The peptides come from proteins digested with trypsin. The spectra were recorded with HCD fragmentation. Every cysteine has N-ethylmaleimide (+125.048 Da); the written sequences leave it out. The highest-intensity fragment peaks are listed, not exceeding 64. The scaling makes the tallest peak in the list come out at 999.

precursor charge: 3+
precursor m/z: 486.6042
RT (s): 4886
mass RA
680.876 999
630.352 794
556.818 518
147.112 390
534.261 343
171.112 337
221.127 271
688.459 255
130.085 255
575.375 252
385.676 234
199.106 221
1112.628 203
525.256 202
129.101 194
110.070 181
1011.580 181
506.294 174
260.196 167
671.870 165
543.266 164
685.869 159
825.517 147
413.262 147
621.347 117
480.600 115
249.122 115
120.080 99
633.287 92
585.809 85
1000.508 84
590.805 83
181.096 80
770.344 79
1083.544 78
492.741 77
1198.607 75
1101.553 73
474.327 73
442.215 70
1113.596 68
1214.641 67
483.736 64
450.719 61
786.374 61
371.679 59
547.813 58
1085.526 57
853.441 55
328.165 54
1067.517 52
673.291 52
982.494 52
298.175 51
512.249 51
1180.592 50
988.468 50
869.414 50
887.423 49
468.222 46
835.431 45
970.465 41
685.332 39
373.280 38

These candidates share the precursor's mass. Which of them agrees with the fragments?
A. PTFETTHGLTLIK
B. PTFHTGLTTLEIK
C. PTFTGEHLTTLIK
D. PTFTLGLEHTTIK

Choose C, PTFTGEHLTTLIK.

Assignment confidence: very strong, 99%
Marked peaks: 147.11: y1, 260.20: y2, 373.28: y3, 474.33: y4, 575.38: y5, 688.46: y6, 825.52: y7, 413.26: y7^2, 1011.58: y9, 506.29: y9^2, 1112.63: y10, 556.82: y10^2, 630.35: y11^2, 680.88: y12^2, 199.11: b2, 633.29: b6, 770.34: b7, 385.68: b7^2, 442.22: b8^2, 492.74: b9^2, 1085.53: b10, 543.27: b10^2, 1198.61: b11, 129.10: y1-H2O, 130.09: y1-NH3, 547.81: y10-H2O^2, 621.35: y11-H2O^2, 671.87: y12-H2O^2, 181.10: b2-H2O, 328.17: b3-H2O, 483.74: b9-H2O^2, 1067.52: b10-H2O, 534.26: b10-H2O^2, 1180.59: b11-H2O, 590.81: b11-H2O^2, 171.11: a2, 480.60: precursor-H2O^3, 221.13: internal-TF-CO, 249.12: internal-TF, 110.07: H immonium, 120.08: F immonium